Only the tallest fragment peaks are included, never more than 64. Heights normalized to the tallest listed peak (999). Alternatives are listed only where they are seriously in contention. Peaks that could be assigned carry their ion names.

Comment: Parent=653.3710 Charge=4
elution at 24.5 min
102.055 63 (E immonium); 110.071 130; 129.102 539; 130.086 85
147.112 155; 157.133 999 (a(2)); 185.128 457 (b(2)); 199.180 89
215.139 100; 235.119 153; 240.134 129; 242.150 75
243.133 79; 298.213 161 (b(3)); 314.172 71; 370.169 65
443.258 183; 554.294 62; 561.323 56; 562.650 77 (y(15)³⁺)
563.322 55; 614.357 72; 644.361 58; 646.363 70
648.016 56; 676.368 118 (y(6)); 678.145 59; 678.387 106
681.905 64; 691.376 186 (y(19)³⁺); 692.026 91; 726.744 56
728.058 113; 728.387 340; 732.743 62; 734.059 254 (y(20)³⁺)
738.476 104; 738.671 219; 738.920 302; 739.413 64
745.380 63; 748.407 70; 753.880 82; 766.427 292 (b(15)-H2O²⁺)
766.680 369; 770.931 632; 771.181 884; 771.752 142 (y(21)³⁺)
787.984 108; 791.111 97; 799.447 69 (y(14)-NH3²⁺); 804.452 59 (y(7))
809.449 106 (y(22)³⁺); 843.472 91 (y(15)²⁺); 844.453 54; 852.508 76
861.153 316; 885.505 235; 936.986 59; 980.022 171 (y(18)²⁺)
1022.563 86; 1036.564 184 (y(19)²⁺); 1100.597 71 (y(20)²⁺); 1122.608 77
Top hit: IALIQLSADARPSVNKEKTESAIR (prob. 0.90)
Modified residues: none
Molecular formula: C112H196N34O37
Monoisotopic mass: 2609.4501 Da
Mass error: +1.8 ppm
Species: Akkermansia muciniphila
Precursor neutral mass: 2609.455 Da
Residues the ladder does not order: I1-A2, S7-D9, A10-E17, T19-R24
Likely also present: AIELEKPIKSEGEHEVIIKVHPQVEATLK [z=5] - y(1) 147.112, b(3) 314.172, y(5) 561.323, y(8) 885.505, y(9) 1022.563

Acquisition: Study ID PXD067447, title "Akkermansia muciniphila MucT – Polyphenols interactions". The biological material was derived from Akkermansia muciniphila ATCC BAA-835. Recorded for this sample: strain: MucT (ATCC BAA-835); material: cells; medium: basal medium; treatment: vehicle control; time: 12 h. Proteolysis was carried out with trypsin. Mass spectrometer: Orbitrap Exploris 480. Fragmentation method: HCD.